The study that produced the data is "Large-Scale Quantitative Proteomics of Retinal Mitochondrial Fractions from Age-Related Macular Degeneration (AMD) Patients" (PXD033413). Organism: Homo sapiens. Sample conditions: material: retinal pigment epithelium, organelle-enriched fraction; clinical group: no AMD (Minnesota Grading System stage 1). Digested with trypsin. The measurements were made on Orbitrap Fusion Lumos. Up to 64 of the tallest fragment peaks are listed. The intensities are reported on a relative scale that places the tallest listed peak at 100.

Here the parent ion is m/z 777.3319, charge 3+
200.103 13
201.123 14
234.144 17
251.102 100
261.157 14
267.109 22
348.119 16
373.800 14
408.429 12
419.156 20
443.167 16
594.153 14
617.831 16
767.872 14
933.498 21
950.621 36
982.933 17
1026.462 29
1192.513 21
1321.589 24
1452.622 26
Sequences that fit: {"DYSAAQELMEDEMKEYYSK": 0.90}
Modifications: none
Chemical formula: C100H148N22O38S2
Explained intensity: 55%
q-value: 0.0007
Protein match: Tudor domain-containing protein 7 (TDRD7, Q8NHU6)
Ion assignments:
AQ internal 200.10
y2 234.14
a2 251.10
b3-H2O 348.12
b4-H2O 419.16
y16++ 982.93
y17++ 1026.46
y9 1192.51
y11 1452.62